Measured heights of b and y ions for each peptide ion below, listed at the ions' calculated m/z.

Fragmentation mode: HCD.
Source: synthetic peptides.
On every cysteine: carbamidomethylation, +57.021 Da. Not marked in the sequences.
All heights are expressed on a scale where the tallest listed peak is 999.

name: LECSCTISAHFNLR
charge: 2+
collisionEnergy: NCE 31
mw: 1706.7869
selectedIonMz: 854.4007
masses: [175.119,243.134,288.203,402.246,403.165,422.725,490.197,529.791,549.314,609.806,650.227,653.322,686.373,733.337,757.410,797.859,844.442,957.526,1058.574,1159.487,1218.605,1305.637,1420.598,1465.667]
heights: [140,262,56,137,173,17,35,15,272,59,17,67,371,232,284,64,999,388,411,19,260,278,19,150]
label: ["y1","b2","y2","y3","b3","y7(2+)","b4","y9(2+)","y4","y10(2+)","b5","y11(2+)","y5","y12(2+)","y6","y13(2+)","y7","y8","y9","b10","y10","y11","b12","y12"]

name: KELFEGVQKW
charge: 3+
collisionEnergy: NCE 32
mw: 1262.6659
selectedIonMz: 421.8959
masses: [205.097,231.129,258.145,259.652,280.663,309.174,324.174,333.192,371.229,447.229,461.251,518.297,560.319,617.341,647.340,704.361,746.383,803.430,931.488]
heights: [192,27,458,16,67,25,23,675,838,46,466,999,102,445,106,527,31,30,19]
label: ["y1","y3(2+)","b2","b4(2+)","y4(2+)","y5(2+)","b5(2+)","y2","b3","y7(2+)","y3","b4","y4","y5","b5","b6","y6","b7","b8"]

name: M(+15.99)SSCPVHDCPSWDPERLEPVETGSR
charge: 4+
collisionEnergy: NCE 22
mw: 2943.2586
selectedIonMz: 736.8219
masses: [235.075,322.107,373.196,408.162,482.137,545.691,549.263,618.971,637.734,685.357,733.968,742.871,745.384,756.343,788.287,821.717,835.910,875.060,879.426,904.071,927.953,933.082,1007.968,1065.481,1090.375,1100.448]
heights: [280,31,91,30,27,104,32,161,43,999,104,272,125,115,376,427,169,421,94,851,334,333,34,99,35,39]
label: ["b2","b3","y7(2+)","b7(2+)","b4","b9(2+)","y5","y16(3+)","b11(2+)","y12(2+)","b18(3+)","y13(2+)","y7","y19(3+)","b13(2+)","y21(3+)","y14(2+)","y22(3+)","y15(2+)","y23(3+)","y16(2+)","y24(3+)","y17(2+)","y18(2+)","b9","b18(2+)"]

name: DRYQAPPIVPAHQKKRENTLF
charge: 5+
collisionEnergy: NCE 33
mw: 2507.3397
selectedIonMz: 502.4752
masses: [166.086,272.135,279.170,282.132,317.651,366.177,414.704,435.199,449.239,471.246,490.272,494.261,518.301,520.780,563.257,582.330,593.341,625.691,629.355,634.294,650.860,686.378,731.347,734.905,744.066,779.405,784.439,840.981,889.507,907.500,941.484,1035.595,1037.581,1163.653]
heights: [799,180,47,305,184,131,53,210,8,8,18,12,45,5,835,70,232,301,19,999,93,38,9,598,9,24,320,111,157,35,29,36,7,21]
label: ["y1","b2","y2","b4(2+)","b5(2+)","b6(2+)","b7(2+)","b3","b12(3+)","b8(2+)","y12(3+)","y4","y8(2+)","b9(2+)","b4","y9(2+)","y15(3+)","y16(3+)","b16(3+)","b5","y10(2+)","y11(2+)","b6","y12(2+)","b19(3+)","y6","y13(2+)","y14(2+)","y15(2+)","y7","b8","y8","y18(2+)","y9"]

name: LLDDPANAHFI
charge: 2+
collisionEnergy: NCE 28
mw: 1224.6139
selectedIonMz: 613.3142
masses: [132.102,227.175,279.170,342.202,385.203,416.229,442.717,457.229,474.233,487.266,500.230,547.767,554.282,556.772,601.309,625.319,672.346,739.362,769.399,810.399,884.426,947.458,999.453,1094.526,1112.537]
heights: [8,516,45,180,148,213,33,196,18,77,3,24,9,50,92,12,80,7,999,14,244,24,960,17,153]
label: ["y1","b2","y2","b3","y7(2+)","y3","y8(2+)","b4","b9(2+)","y4","y9(2+)","b10(2+)","b5","y10(2+)","y5","b6","y6","b7","y7","b8","y8","b9","y9","b10","y10"]

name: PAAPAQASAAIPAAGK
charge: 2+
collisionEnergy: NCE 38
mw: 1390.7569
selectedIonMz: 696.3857
masses: [147.113,169.097,204.134,240.134,275.171,337.187,346.208,408.224,443.261,536.283,556.345,576.822,607.320,612.341,627.382,694.352,698.420,765.389,785.452,836.426,856.489,949.510,984.547,1055.584,1152.637]
heights: [80,724,148,465,213,63,73,56,999,39,78,34,27,14,52,15,54,37,110,53,93,21,25,29,49]
label: ["y1","b2","y2","b3","y3","b4","y4","b5","y5","b6","y6","y13(2+)","b7","y14(2+)","y7","b8","y8","b9","y9","b10","y10","b11","y11","y12","y13"]

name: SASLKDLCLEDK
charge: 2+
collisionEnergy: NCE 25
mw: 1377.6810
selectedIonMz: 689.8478
masses: [147.113,159.076,246.108,262.140,359.193,391.182,438.218,487.287,494.760,504.266,510.755,559.282,567.297,602.314,610.813,616.795,646.332,664.297,715.398,777.381,875.429,892.408,988.513,1020.503,1117.556,1133.587,1220.619,1232.583]
heights: [285,165,316,625,146,148,19,62,12,123,162,10,225,254,999,18,153,222,145,228,107,663,110,487,246,106,133,242]
label: ["y1","b2","b3","y2","b4","y3","b8(2+)","b5","b9(2+)","y4","y8(2+)","b10(2+)","y9(2+)","b6","y10(2+)","b11(2+)","y11(2+)","y5","b7","y6","b8","y7","b9","y8","b10","y9","y10","b11"]

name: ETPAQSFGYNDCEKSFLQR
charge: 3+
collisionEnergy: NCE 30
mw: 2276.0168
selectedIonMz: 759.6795
masses: [175.119,231.098,416.262,534.269,563.330,591.782,648.804,650.362,730.335,758.846,778.457,832.380,875.896,907.500,939.926,975.444,1023.971,1067.530,1182.557,1296.600,1516.685]
heights: [175,572,110,129,164,92,231,332,196,777,102,549,999,126,470,408,851,80,80,92,88]
label: ["y1","b2","y3","y8(2+)","y4","y9(2+)","y10(2+)","y5","y11(2+)","y12(2+)","y6","y13(2+)","y14(2+)","y7","y15(2+)","y16(2+)","y17(2+)","y8","y9","y10","y12"]

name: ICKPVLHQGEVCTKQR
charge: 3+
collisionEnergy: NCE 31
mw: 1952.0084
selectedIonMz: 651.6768
masses: [175.119,274.122,532.320,553.275,621.804,678.346,692.351,727.880,776.407,791.419,840.454,920.462,920.469,977.483,1105.542,1242.601]
heights: [103,209,41,69,155,137,102,31,999,65,411,176,176,248,140,63]
label: ["y1","b2","y4","y9(2+)","y10(2+)","y11(2+)","y5","y12(2+)","y13(2+)","y6","y14(2+)","y7","y15(2+)","y8","y9","y10"]

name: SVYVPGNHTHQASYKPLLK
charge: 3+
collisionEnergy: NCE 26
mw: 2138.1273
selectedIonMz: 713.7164
masses: [147.113,187.108,350.171,449.239,470.334,524.313,598.429,610.794,643.367,711.896,768.918,797.428,845.955,848.524,895.489,919.561,977.021,1047.620]
heights: [3,76,302,71,26,4,3,3,2,7,3,33,999,8,119,9,208,3]
label: ["y1","b2","b3","b4","y4","y9(2+)","y5","b11(2+)","y11(2+)","y12(2+)","y13(2+)","y14(2+)","y15(2+)","y7","y16(2+)","y8","y17(2+)","y9"]

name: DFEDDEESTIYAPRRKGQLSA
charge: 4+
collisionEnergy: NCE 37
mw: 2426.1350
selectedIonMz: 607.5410
masses: [177.087,263.103,392.145,475.251,506.804,507.172,542.323,603.346,622.199,623.854,680.396,730.920,751.242,759.447,774.436,838.958,903.479,960.992,1018.506]
heights: [62,226,79,16,80,47,157,53,33,814,493,537,29,43,999,438,149,105,40]
label: ["y2","b2","b3","y5","y9(2+)","b4","y10(2+)","y6","b5","y11(2+)","y12(2+)","y13(2+)","b6","y7","y14(2+)","y15(2+)","y16(2+)","y17(2+)","y18(2+)"]

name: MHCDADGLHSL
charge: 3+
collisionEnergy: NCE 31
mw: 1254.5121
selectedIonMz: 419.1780
masses: [110.071,132.102,269.107,356.193,429.137,526.298,544.164,615.201,641.325]
heights: [999,180,939,546,574,280,990,156,205]
label: ["H immonium","y1","b2","y3","b3","y5","b4","b5","y6"]

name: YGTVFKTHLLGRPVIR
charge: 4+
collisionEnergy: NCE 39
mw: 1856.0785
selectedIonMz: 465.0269
masses: [175.119,221.092,242.666,288.203,322.140,349.227,354.229,405.769,430.610,462.311,479.633,484.324,530.841,546.339,565.346,581.364,609.338,645.412,697.447,718.946,768.480,810.531,934.478]
heights: [451,281,21,33,38,39,80,206,66,304,93,227,511,18,30,999,41,608,36,699,115,37,37]
label: ["y1","b2","y4(2+)","y2","b3","y6(2+)","y9(3+)","y7(2+)","y11(3+)","y8(2+)","y12(3+)","y4","y9(2+)","y14(3+)","y15(3+)","y10(2+)","b11(2+)","y11(2+)","y6","y12(2+)","y13(2+)","y7","b8"]

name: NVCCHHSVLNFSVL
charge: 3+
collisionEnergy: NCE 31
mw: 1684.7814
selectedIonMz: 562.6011
masses: [132.102,214.119,231.170,374.149,448.169,497.703,554.245,611.266,684.800,728.316,808.298,895.330,994.398,1107.482,1221.525]
heights: [399,73,138,12,119,224,258,999,348,165,42,34,76,79,16]
label: ["y1","b2","y2","b3","b7(2+)","b8(2+)","b9(2+)","b10(2+)","b11(2+)","b12(2+)","b6","b7","b8","b9","b10"]